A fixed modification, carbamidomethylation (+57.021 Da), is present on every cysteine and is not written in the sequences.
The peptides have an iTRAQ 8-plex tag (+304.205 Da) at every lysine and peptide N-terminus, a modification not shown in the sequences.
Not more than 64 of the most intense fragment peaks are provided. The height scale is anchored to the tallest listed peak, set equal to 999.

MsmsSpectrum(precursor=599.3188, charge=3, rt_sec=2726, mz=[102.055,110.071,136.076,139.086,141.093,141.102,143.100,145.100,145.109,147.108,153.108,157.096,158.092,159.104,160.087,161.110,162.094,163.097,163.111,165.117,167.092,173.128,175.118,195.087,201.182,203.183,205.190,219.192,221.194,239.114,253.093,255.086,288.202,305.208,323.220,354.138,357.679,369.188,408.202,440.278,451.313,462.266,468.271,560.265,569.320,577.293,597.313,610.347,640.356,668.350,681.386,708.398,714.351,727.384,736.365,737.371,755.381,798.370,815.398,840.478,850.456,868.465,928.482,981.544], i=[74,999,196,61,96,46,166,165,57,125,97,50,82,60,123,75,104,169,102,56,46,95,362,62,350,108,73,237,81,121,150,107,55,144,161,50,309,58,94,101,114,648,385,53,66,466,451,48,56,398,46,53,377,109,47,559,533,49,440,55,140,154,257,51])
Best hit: YEASILTHDSSIR (99%)
Modified residues: only the fixed ones; Mass error: -4.1 ppm; Matched intensity: 69%; Order taken from the database: none
Fragment annotation: 175.118 = y1; 288.202 = y2; 462.266 = y4; 577.293 = y5; 714.351 = y6; 357.679 = y6(2+); 815.398 = y7; 408.202 = y7(2+); 928.482 = y8; 468.271 = b1; 597.313 = b2; 668.350 = b3; 755.381 = b4; 868.465 = b5; 981.544 = b6; 158.092 = y1-NH3; 560.265 = y5-NH3; 798.370 = y7-NH3; 737.371 = b4-H2O; 850.456 = b5-H2O; 440.278 = a1; 569.320 = a2; 640.356 = a3; 840.478 = a5; 239.114 = TH internal; 253.093 = HD internal; 354.138 = THD internal; 102.055 = Imm-E; 110.071 = Imm-H; 136.076 = Imm-Y

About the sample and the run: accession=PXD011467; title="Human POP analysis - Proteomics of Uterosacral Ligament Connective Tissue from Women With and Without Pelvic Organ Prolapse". Derived from Homo sapiens. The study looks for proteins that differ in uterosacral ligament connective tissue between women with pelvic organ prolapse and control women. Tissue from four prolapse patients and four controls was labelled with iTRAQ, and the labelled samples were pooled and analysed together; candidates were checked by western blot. Sample details: material: uterosacral ligament connective tissue. The enzyme used for digestion was trypsin. Acquired on Q Exactive.